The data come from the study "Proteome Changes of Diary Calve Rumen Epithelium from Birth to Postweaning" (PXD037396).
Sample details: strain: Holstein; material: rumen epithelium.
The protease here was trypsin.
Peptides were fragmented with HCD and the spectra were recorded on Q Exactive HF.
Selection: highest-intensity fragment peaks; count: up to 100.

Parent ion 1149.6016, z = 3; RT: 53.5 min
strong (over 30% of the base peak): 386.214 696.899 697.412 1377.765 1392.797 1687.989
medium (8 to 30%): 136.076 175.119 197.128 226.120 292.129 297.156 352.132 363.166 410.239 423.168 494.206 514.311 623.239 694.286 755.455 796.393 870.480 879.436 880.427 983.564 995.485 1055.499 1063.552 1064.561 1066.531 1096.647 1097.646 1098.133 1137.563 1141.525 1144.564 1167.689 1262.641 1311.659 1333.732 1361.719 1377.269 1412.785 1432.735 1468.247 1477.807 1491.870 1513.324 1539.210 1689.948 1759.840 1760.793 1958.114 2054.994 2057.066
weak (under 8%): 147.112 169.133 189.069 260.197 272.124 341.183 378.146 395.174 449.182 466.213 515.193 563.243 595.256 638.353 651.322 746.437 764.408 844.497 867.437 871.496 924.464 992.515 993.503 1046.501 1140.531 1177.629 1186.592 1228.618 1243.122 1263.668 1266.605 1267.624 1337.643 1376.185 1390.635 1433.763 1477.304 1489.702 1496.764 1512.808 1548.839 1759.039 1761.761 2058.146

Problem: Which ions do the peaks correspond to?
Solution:
* 175.119 = y1 +R
* 386.214 = y4 +PGG
* 514.311 = y5 +K
* 755.455 = y7 +QL
* 870.480 = y8 +D
* 983.564 = y9 +I
* 1096.647 = y10 +L
* 1167.689 = y11 +A
* 1392.797 = y13 +PQ
* 696.899 = y13(2+)
* 1491.870 = y14 +V
* 746.437 = y14(2+)
* 1687.989 = y16 +PV
* 844.497 = y16(2+)
* 1759.039 = y17 +A
* 1958.114 = y20 +GAA
* 1097.646 = y22(2+) +HV
* 1377.269 = y27(2+)
* 1412.785 = y28(2+) +A
* 1477.304 = y29(2+) +E
* 1512.808 = y30(2+) +A
* 189.069 = b2 +MG
* 352.132 = b3 +Y
* 423.168 = b4 +A
* 494.206 = b5 +A
* 623.239 = b6 +E
* 694.286 = b7 +A
* 1390.635 = b13
* 1489.702 = b14 +V
* 1759.840 = b18
* 2054.994 = b21 +PVV
* 871.496 = y17-NH3(2+)
* 395.174 = a4
* 466.213 = a5
* 595.256 = a6
* 169.133 = internal-PV-CO
* 197.128 = internal-PV
* 226.120 = internal-PQ
* 272.124 = internal-AAE
* 292.129 = internal-GYA
* 297.156 = internal-PQA
* 363.166 = internal-GYAA
* 410.239 = internal-PQAL
* 638.353 = internal-PQALID
* 136.076 = imm Y
* 1377.765 = y27(2+) iso1
* 1477.807 = y29(2+) iso1

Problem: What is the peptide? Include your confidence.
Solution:
* MGYAAEAPYDAIHVGAAAPVVPQALIDQLKPGGR (very high, 99%)

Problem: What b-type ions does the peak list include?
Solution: b2, b3, b4, b5, b6, b7, b13, b14, b18 and b21.